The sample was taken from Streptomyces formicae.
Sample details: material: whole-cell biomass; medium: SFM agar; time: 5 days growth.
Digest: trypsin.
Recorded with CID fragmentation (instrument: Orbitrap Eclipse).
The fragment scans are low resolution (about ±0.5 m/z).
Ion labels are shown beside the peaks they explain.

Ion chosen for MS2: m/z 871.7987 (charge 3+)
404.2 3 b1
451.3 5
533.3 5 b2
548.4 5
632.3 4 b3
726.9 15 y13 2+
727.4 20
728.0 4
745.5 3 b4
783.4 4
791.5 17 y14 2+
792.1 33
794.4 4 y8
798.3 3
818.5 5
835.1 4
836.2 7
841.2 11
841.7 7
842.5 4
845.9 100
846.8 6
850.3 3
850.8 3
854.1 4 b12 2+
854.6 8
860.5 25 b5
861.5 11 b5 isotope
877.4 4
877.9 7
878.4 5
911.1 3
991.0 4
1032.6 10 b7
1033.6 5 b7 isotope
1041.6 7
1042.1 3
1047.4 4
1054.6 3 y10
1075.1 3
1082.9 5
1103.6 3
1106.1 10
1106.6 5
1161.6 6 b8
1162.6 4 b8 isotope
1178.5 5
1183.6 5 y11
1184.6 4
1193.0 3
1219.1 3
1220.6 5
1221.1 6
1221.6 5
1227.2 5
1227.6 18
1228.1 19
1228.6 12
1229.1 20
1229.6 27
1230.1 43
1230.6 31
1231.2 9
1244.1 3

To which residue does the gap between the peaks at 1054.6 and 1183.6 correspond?
The gap comes to 129.0. The residue that fits is glutamate (E), residue mass 129.0.

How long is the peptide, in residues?
21 residues.

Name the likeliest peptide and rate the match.
(+304.21)-VEVLDGDEIREFLSAGLGFSR
ID confidence: almost certain

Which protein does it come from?
Adenylyl-sulfate kinase (cysC, A0A291QIF3), residues 47 to 67.